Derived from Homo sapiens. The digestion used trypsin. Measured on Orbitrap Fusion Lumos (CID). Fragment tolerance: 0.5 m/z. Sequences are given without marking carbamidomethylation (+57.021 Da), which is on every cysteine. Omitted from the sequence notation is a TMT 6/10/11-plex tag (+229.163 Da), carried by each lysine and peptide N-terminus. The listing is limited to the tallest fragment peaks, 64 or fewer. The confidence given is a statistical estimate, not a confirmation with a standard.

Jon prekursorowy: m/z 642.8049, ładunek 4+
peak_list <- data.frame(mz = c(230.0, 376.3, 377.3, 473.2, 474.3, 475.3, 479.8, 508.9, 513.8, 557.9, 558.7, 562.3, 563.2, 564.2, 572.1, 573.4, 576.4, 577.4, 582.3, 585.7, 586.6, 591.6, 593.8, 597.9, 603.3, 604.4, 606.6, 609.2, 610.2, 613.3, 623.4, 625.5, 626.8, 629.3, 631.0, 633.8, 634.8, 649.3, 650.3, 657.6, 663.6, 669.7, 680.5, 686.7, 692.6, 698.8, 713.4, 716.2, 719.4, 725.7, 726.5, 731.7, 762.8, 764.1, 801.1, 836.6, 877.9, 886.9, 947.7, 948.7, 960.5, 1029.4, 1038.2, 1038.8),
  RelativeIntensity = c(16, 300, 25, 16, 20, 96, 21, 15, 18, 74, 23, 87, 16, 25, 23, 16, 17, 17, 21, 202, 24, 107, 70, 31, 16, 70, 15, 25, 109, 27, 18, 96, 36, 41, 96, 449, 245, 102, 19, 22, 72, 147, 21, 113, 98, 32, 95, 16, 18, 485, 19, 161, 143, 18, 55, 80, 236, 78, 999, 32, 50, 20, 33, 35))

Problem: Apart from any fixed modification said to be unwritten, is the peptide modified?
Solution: Yes, specifically phosphorylation on S6 and oxidation on M13.

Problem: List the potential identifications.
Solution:
- AGDRNS[Phospho]EDDGVVM[Oxidation]TFSSVK [95%]

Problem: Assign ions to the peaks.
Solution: {"y1": 376.3, "y1 M+1": 377.3, "y2": 475.3, "y3": 562.3, "y3 M+1": 563.2, "b4": 629.3, "y4": 649.3, "y4 M+1": 650.3, "b11++": 713.4, "b12++": 762.8, "b13++": 836.6, "b14-H2O++": 877.9, "b14++": 886.9, "b15++": 960.5}

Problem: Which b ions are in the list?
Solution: b4, b11, b12, b13, b14 and b15.

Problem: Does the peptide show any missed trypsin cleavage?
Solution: 1; cleavage was missed after R4.

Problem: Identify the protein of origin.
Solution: Protein AATF (AATF, Q9NY61), residues 198 to 216.